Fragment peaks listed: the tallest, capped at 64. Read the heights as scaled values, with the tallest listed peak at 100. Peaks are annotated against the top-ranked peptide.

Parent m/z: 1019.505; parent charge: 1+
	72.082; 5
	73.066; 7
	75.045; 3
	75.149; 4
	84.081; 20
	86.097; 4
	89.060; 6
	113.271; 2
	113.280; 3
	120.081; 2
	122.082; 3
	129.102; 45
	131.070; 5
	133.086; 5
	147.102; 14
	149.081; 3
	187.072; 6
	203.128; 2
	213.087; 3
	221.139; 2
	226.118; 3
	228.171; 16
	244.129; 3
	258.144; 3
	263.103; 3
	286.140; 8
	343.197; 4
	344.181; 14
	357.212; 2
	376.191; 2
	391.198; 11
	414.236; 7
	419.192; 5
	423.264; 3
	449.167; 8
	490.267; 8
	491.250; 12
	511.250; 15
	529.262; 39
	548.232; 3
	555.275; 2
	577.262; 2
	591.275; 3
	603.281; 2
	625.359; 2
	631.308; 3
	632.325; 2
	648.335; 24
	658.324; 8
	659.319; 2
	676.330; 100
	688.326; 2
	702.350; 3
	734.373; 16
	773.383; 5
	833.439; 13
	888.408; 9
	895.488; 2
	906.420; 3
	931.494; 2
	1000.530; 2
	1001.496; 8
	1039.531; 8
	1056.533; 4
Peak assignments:
72.08	imm(V)
84.08	imm(K-NH3)
86.10	imm(L/I)
120.08	imm(F)
187.07	b2
213.09	internal PD
228.17	internal VK
244.13	internal KD
258.14	a3
263.10	internal DF
286.14	b3
343.20	internal VKD
344.18	y3
357.21	internal EVK
391.20	internal KDF
414.24	b4
490.27	internal VKDF
491.25	y4
511.25	b5-H2O
529.26	b5
648.34	a6
658.32	b6-H2O
676.33	b6
734.37	y6
773.38	b7
833.44	y7
888.41	b8
1001.50	precursor-H2O
Suggested sequence: GEVKDFPDL (near certain)
PTMs: none
Bonds covered: 7 of 8
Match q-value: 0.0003
From protein: ADP-ribosylation factor-binding protein GGA2 (GGA2, Q9UJY4)
Protein positions: 599-607
Organism: Homo sapiens
Residues whose order the peaks leave open: G1-E2

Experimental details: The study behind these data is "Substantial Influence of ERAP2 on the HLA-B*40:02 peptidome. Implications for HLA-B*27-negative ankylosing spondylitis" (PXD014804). The sample was obtained from Homo sapiens. Sample details: strain: HMy2.C1R transfected with HLA-B*40:02; material: B lymphoblastoid cells; extract: HLA class I-bound peptides (W6/32 immunoaffinity, acid elution). Keep in mind that nobody digested this sample with a protease before measuring it. The peptide ions were fragmented by HCD; the mass spectrometer was Q Exactive.